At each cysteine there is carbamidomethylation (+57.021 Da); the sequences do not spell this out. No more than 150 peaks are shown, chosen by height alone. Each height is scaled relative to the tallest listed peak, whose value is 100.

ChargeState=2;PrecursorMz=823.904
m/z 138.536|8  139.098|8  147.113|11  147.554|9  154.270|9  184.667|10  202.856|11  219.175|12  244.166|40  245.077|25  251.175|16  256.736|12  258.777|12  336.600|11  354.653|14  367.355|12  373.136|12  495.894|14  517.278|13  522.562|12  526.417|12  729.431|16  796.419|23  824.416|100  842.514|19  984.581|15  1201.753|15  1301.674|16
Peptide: EDTSDDAALLVSWPK (very likely)
PTMs: none
Intensity explained: 34%
From protein: Hypothetical lipoprotein (Fjoh_1211, A5FKM2)
Protein's organism: Flavobacterium johnsoniae
Order not fixed by the main ion series: E1-D2, S4-D6, L10-V11, S12-W13
Labelled peaks: y1 = 147.113, y2 = 244.166, b2 = 245.077, DDAA internal = 373.136, y4 = 517.278, y6 = 729.431, y7 = 842.514, y9 = 984.581, y12 = 1301.674

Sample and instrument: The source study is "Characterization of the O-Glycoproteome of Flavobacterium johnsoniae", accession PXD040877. The sample originates from Flavobacterium johnsoniae UW101. Conditions of this sample: strain: UW101; extract: SDS-PAGE gel bands, trypsin digest. Protease: trypsin. The peptides were measured on Orbitrap Fusion Lumos.